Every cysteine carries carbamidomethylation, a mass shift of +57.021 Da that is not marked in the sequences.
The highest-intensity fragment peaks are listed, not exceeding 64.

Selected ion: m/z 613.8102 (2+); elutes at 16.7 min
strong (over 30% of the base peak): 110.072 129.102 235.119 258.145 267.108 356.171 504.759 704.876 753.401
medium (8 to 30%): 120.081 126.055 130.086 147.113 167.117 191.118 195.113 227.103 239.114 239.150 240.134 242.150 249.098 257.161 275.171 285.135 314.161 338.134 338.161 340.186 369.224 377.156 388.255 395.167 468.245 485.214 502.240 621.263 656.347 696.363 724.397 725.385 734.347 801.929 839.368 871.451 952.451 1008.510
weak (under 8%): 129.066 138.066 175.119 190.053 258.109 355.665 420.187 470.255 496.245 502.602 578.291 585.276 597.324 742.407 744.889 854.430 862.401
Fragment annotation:
| m/z | ion |
|---|---|
| 110.072 | imm. H |
| 356.171 | b_3 |
| 504.759 | y_8 2+ |
| 129.102 | y_1-H2O |
| 258.145 | y_2-NH3 |
| 267.108 | internal HE |
| 147.113 | y_1 |
| 338.161 | b_3-H2O |
| 871.451 | y_7 |
| 485.214 | b_4 |
| 130.086 | y_1-NH3 |
| 725.385 | y_6-NH3 |
| 120.081 | imm. F |
| 839.368 | b_7 |
| 191.118 | a_2 |
| 388.255 | y_3 |
| 395.167 | internal HEQ |
| 377.156 | internal HEQ-H2O |
| 257.161 | y_2-H2O |
| 227.103 | internal PE |
| 724.397 | y_6-H2O |
| 468.245 | internal QPEL |
| 275.171 | y_2 |
| 285.135 | internal FH |
| 1008.510 | y_8 |
| 952.451 | b_8 |
| 340.186 | internal PEL |
| 242.150 | internal LQ |
| 249.098 | internal HE-H2O |
| 239.114 | internal HE-CO |
| 854.430 | y_7-NH3 |
| 742.407 | y_6 |
| 496.245 | y_8-NH3 2+ |
| 578.291 | y_9 2+ |
| 355.665 | b_6 2+ |
| 597.324 | y_5-NH3 |
| 420.187 | b_7 2+ |
| 258.109 | internal EQ |
Possible identities:
#1 AFHEQPELQK 99%
Mods: none | Chemical formula: C55H83N15O17 | Theoretical neutral mass: 1225.6091 Da | Error: -2.7 ppm | Bond coverage: 8 of 9 | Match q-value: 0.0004 | Termini: one end was not made by the enzyme | Order not shown by the fragments: Q5-P6

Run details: The sample under study is from Homo sapiens. Experimental condition: material: sputum. Digestion protease: trypsin. Recorded on Q Exactive HF.